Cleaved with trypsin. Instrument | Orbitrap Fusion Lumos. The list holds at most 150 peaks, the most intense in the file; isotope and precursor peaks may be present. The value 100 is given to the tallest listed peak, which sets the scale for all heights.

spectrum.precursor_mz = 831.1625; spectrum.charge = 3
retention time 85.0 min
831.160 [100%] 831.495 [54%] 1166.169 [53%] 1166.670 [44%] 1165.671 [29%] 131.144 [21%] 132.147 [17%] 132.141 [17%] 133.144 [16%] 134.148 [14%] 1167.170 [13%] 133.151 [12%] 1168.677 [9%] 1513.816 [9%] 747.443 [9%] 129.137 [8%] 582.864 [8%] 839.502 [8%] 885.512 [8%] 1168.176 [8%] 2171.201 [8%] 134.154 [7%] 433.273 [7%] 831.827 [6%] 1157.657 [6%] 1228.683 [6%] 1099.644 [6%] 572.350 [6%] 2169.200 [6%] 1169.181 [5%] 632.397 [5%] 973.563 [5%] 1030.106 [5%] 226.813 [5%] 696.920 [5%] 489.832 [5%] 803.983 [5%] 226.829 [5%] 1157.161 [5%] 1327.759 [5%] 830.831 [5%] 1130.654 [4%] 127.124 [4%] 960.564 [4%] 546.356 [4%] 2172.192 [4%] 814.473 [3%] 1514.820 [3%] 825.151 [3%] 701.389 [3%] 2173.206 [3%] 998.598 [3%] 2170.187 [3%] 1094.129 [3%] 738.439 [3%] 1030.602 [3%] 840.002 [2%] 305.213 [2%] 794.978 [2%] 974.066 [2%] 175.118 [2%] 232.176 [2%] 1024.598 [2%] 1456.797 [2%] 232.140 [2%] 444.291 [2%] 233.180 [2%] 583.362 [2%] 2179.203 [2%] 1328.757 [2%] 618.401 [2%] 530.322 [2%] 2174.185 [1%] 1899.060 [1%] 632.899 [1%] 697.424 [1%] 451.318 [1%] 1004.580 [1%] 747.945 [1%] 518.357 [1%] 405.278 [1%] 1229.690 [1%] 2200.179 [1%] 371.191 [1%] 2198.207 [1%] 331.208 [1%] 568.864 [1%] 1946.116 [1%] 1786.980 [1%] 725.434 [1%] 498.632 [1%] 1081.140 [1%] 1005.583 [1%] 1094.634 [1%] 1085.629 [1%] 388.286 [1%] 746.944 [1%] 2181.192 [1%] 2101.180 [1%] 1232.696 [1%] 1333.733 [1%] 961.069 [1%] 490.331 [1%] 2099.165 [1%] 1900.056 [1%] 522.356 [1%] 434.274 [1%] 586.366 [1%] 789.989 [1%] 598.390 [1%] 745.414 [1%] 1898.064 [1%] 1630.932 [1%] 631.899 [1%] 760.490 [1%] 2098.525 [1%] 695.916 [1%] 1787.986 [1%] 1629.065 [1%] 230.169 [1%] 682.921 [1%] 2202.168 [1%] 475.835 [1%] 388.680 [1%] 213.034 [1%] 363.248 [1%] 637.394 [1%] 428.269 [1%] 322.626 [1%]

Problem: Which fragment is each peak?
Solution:
y1 +R: 175.118
y2 +G: 232.140
y3 +V: 331.208
y4 +L: 444.291
y5 +Q: 572.350
y6 +E: 701.389
y7 +L: 814.473
y8 +A: 885.512
y9 +I: 998.598
y10 +T: 1099.644
y11 +E: 1228.683
y12 +V: 1327.759
y13 +E: 1456.797
y14 +G: 1513.816
y15 +K[+304.2071]: 1946.116
y15++: 973.563
y16++ +I: 1030.106
b1 +[+304.2071]-Q: 433.273
b2 +I: 546.356
b3++ +K[+304.2071]: 489.832
b5++ +GE: 582.864
b6++ +V: 632.397
b7++ +E: 696.920
b8++ +T: 747.443
b9++ +I: 803.983
b10++ +A: 839.502
b12++ +LE: 960.564
b13++ +Q: 1024.598
b14++ +L: 1081.140
b8-H2O++: 738.439
b9-H2O++: 794.978
a1: 405.278
a2: 518.357
precursor-H2O+++: 825.151
precursor+++: 831.160
int(LEQ): 371.191
int(K[+304.2071]G): 490.331
intact tag: 305.213
reporter ion: 127.124
reporter ion: 129.137
reporter ion: 131.144
reporter ion: 132.141
reporter ion: 132.147
reporter ion: 133.144
reporter ion: 133.151
reporter ion: 134.148
reporter ion: 134.154
b1 13C: 434.274
b5++ 13C: 583.362
b6++ 13C: 632.899
b7++ 13C: 697.424
b8++ 13C: 747.945
precursor+++ 13C: 831.495
precursor+++ 13C2: 831.827
b10++ 13C: 840.002
b12++ 13C: 961.069
y15++ 13C: 974.066
y16++ 13C: 1030.602
y11 13C: 1229.690
y12 13C: 1328.757
y14 13C: 1514.820

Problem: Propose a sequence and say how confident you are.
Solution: [+304.2071]-QIK[+304.2071]GEVETIALEQLVGR, probability 0.99

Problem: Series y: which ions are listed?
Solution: y1, y2, y3, y4, y5, y6, y7, y8, y9, y10, y11, y12, y13, y14, y15 and y16.